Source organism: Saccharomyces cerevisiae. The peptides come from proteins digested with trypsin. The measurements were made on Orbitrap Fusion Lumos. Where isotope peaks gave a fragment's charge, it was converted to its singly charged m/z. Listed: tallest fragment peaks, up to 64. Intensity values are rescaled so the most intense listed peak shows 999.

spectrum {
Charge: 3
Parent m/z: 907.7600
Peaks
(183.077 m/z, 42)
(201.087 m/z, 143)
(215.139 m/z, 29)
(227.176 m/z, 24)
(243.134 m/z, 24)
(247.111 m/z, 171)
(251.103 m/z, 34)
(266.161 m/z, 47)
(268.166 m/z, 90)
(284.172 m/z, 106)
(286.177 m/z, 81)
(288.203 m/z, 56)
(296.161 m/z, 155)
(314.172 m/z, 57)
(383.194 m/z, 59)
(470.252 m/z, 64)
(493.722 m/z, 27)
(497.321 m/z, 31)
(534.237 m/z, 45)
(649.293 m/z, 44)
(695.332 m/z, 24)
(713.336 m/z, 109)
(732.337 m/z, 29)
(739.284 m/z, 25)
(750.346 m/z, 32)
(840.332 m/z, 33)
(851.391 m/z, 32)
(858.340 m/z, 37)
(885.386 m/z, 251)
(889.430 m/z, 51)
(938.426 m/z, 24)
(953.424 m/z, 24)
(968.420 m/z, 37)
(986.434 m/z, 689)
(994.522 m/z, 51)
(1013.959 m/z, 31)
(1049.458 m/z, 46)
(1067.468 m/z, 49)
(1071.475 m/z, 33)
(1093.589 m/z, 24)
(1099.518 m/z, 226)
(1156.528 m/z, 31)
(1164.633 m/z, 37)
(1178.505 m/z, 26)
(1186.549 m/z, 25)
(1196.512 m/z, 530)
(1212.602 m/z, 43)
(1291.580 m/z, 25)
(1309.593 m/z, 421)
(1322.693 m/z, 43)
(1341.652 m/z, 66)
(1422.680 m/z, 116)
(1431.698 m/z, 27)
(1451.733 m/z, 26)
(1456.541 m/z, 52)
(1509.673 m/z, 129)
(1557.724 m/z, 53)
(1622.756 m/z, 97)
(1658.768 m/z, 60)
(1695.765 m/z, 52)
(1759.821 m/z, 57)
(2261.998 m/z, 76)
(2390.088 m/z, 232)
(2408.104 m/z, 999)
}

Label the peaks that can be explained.
ion	m/z
b2-H2O	183.077
b2	201.087
internal IT	215.139
internal LI	227.176
internal EL	243.134
y2-H2O	266.161
internal LPG	268.166
y2	284.172
a3	286.177
b3-H2O	296.161
b3	314.172
internal PGID	383.194
y3	470.252
y8^2+	493.722
internal PGIDEH	649.293
y5-H2O	695.332
y5	713.336
y7	885.386
y8-H2O	968.420
y8	986.434
y9	1099.518
y10	1212.602
y11	1341.652
b14	1509.673
y13	1557.724
b15	1622.756
y14	1658.768
y15	1759.821
y21-H2O	2390.088
y21	2408.104

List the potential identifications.
[Acetyl]-ASLPGIDEHTTSEELITGDNEWHK [99%]

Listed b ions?
b2, b3, b14 and b15.

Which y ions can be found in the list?
y2, y3, y5, y7, y8, y9, y10, y11, y13, y14, y15 and y21.